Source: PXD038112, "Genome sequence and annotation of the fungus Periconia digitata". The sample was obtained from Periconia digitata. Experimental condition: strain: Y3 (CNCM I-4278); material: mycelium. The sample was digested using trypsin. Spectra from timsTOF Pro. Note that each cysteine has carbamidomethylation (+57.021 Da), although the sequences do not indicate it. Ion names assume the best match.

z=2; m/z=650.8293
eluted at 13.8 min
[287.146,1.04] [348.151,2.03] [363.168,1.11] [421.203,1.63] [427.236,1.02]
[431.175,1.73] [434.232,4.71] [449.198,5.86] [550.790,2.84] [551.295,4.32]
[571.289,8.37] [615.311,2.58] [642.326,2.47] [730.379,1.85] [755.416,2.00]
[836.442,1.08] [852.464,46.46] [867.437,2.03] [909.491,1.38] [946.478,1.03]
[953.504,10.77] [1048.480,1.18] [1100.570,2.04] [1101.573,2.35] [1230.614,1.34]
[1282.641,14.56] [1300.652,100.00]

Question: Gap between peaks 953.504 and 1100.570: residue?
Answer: Between the peaks lies a gap of 147.066, matching phenylalanine (F), for which the residue mass is 147.068.

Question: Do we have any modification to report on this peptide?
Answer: Nope.

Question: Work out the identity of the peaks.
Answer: y4 (434.232), y5 +H (571.289), y6 +A (642.326), y7 +L (755.416), y8 +P (852.464), y9 +T (953.504), y10 +F (1100.570), y10^2 (550.790), y11^2 +E (615.311), b3 +AEF (348.151), b4 +T (449.198), b7 +PLA (730.379), b8 +H (867.437), a4 (421.203), prec (1300.652), y10+i (1101.573)

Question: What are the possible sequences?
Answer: AEFTPLAHGTTR
Match probability: 99%

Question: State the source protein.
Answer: ferric-chelate reductase (NADPH) (PDIGIT_LOCUS12395, A0A9W4XP79), residues 309 to 320.

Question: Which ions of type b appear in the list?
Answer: b3, b4, b7 and b8.

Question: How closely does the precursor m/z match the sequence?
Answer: -10.1 ppm, based on a calculated m/z of 650.8359.

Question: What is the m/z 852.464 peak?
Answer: Identity of m/z 852.464: y8 - the last 8 residues (PLAHGTTR), charge 1+.